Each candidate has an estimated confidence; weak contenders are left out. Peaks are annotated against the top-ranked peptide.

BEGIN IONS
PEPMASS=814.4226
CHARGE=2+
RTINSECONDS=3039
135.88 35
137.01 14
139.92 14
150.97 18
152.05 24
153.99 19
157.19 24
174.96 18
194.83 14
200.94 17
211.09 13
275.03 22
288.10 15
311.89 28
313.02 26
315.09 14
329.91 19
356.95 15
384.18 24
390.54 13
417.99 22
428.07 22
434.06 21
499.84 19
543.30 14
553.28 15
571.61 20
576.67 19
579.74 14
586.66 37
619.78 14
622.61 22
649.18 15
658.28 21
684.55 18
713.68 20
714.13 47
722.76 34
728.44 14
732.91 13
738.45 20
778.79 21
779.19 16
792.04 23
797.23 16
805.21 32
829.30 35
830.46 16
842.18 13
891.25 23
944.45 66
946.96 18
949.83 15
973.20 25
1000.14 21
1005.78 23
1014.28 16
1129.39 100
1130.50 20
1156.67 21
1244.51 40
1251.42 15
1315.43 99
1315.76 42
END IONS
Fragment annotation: 174.96 [y_1], 288.10 [y_2], 714.13 [y_6], 829.30 [y_7], 944.45 [y_8], 1129.39 [y_10], 1244.51 [y_11], 622.61 [y_11^2], 1315.43 [y_12], 658.28 [y_12^2], 722.76 [y_13^2], 778.79 [y_14^2], 384.18 [b_4], 805.21 [precursor-H2O^2], 830.46 [y_7+i], 1130.50 [y_10+i]
Leading candidate: ALQADGKDDQQAVLR
How sure: 99%
Modified residues: none
Chemical formula: C67H114N22O25
Backbone bonds with an ion: 10 of 14
Source protein: NirD/YgiW/YdeI family stress tolerance protein (H16_B0194, Q0K4S9)
Residues: 38-52
Species: Cupriavidus necator
Residues whose order the peaks leave open: G6-K7, Q10-V13

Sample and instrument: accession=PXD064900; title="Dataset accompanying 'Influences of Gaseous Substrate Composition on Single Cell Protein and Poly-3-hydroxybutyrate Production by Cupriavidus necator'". Origin (species): Cupriavidus necator H16. Cupriavidus necator was grown in bioreactors on different H2:CO2 gas ratios (1:1, 3:1, 8:1) to study single cell protein and PHB production. Cell pellets were sampled on days 0, 1 and 7 for label-free proteomics to compare protein expression across gas ratios and time. Conditions of this sample: strain: H16 (ATCC 17699); material: cell pellet; medium: defined minimal medium DSM 55 modified. The digest was prepared with trypsin. The measurements were made on Orbitrap Fusion Lumos. Fragment m/z values are accurate only to about 0.5.